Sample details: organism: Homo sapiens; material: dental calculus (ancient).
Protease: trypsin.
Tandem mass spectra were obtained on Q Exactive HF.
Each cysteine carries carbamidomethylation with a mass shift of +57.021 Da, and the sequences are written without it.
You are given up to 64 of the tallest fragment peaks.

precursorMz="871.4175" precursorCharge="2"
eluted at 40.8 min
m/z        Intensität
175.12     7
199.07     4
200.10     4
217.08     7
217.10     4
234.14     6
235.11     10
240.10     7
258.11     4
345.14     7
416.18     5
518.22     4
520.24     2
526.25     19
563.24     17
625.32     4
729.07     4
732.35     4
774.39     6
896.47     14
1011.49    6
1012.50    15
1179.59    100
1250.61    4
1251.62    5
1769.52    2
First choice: FSEQAPAN[+0.9840]ASIVYESK, high
Mods: deamidation on N8 | Precursor error: -0.1 ppm | Intensity explained: 84% | Residues the ladder does not order: F1-S2, E3-Q4, P6-A7, A9-I11, Y13-E14, S15-K16
Matched peaks: 234.14 (y2) | 526.25 (y4) | 625.32 (y5) | 896.47 (y8) | 1011.49 (y9) | 1179.59 (y11) | 1250.61 (y12) | 235.11 (b2) | 563.24 (b5) | 217.10 (b2-H2O) | 199.07 (internal SE-H2O) | 200.10 (internal QA) | 217.08 (internal SE) | 240.10 (internal EQ-H2O) | 258.11 (internal EQ) | 345.14 (internal SEQ) | 416.18 (internal SEQA) | 1251.62 (y12 iso1)